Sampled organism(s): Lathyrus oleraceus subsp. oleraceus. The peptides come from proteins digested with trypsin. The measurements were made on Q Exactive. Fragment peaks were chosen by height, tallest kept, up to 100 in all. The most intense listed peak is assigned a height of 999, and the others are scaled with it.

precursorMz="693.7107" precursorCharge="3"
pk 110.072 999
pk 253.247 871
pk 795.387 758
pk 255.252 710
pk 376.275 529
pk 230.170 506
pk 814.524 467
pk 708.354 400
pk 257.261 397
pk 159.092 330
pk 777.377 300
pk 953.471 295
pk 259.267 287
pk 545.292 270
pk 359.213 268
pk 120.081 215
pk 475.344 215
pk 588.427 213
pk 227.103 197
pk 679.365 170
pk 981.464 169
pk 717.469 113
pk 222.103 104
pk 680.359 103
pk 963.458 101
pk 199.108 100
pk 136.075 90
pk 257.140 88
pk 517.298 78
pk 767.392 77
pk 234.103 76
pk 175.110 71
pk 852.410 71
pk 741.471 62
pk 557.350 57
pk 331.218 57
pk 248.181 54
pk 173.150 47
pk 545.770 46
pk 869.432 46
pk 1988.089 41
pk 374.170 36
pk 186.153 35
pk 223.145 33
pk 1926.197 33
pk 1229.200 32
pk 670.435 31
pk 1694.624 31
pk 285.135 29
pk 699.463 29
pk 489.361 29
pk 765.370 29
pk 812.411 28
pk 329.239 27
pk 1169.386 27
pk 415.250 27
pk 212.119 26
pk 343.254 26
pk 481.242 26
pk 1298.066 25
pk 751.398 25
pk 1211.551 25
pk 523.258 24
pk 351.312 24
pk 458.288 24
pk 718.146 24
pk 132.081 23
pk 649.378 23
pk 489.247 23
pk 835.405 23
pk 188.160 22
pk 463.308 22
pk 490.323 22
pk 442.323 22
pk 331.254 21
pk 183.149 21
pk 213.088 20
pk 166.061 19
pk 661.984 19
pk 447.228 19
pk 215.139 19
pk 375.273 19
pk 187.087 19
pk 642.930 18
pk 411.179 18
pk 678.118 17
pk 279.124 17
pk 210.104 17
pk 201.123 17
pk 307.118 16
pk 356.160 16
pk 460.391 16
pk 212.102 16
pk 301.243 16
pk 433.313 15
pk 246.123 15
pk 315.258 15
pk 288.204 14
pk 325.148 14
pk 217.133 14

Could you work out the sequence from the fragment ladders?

The precursor's neutral mass is 2078.110 Da, given m/z 693.7107 and charge 3+.

y series, read from the C-terminus, beginning at water plus a proton (19.018):
y1 376.275: +357.257 = K(+229.16)
y2 475.344: +99.069 = V
y3 588.427: +113.083 = L/I
y4 717.469: +129.042 = E
y5 814.524: +97.055 = P
Difference between MH+ and the last y ion: 1264.59 = a gap (residues unknown)

The b ladder begins at 1.007 (a proton) and is read from the N-terminus:
b1 359.213: +358.206 = E with the terminal +229.16
b2 545.292: +186.079 = W
b3 708.354: +163.062 = Y
b4 795.387: +87.033 = S
b5 981.464: +186.077 = W

The complement of y 814.524 lies 284.14 from b 981.464: a gap that may be F + H (this step gives no order)

These singly charged ions give only part of the sequence: (+229.16)-EWYSW[284.14]PELVK(+229.16). L = Leu or Ile.

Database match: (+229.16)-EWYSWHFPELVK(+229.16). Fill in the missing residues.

The gap of 284.14 is HF, calculated 284.127.
Peptide mass: 2078.103 Da (calculated).

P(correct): 0.99
Peak identities:
m/z 110.072: imm. H
m/z 120.081: imm. F
m/z 136.075: imm. Y
m/z 159.092: imm. W
m/z 199.108: int PE-CO
m/z 227.103: int PE
m/z 230.170: whole tag
m/z 257.140: int HF-CO
m/z 285.135: int HF
m/z 331.218: a1
m/z 356.160: int FPE-H2O
m/z 359.213: b1
m/z 374.170: int FPE
m/z 376.275: y1
m/z 411.179: int SWH
m/z 475.344: y2
m/z 517.298: a2
m/z 545.292: b2
m/z 588.427: y3
m/z 680.359: a3
m/z 699.463: y4-H2O
m/z 708.354: b3
m/z 717.469: y4
m/z 767.392: a4
m/z 777.377: b4-H2O
m/z 795.387: b4
m/z 814.524: y5
m/z 953.471: a5
m/z 963.458: b5-H2O
m/z 981.464: b5